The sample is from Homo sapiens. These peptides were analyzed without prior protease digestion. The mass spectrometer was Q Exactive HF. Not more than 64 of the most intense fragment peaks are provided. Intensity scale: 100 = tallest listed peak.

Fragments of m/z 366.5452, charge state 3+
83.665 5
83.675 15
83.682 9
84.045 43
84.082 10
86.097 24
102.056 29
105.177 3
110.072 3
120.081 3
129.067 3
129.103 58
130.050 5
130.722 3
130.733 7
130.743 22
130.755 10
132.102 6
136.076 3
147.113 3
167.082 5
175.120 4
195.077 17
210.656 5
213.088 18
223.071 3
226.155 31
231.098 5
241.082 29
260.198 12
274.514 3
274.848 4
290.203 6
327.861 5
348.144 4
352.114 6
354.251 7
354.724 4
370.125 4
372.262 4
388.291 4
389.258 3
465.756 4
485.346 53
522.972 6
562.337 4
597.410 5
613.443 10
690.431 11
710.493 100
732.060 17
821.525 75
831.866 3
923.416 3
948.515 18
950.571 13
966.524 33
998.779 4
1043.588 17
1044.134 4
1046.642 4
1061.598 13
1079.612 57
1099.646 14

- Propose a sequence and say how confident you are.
  - EEEPKPKKL	almost certain, 99%

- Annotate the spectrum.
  {"y1": 132.10, "y2": 260.20, "y3": 388.29, "y4": 485.35, "y5": 613.44, "y6": 710.49, "b8": 966.52, "y7-H2O": 821.53, "y8-H2O": 950.57, "b2-H2O": 241.08, "b3-H2O": 370.13, "b8-H2O": 948.52, "a1": 102.06, "a2": 231.10, "PK internal": 226.16, "KPK internal": 354.25, "immonium E-H2O": 84.05, "immonium K-NH3": 84.08, "immonium L/I": 86.10}

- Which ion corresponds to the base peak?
  The identity of the m/z 710.493 peak is y6: the last 6 residues (PKPKKL), charge 1+.

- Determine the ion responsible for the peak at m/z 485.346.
  The ion at m/z 485.346 is y4, corresponding to the last 4 residues (PKKL), charge 1+.

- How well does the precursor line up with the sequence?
  theoretical_mz=366.5449; error=+0.9 ppm.

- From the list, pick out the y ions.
  y1, y2, y3, y4, y5 and y6.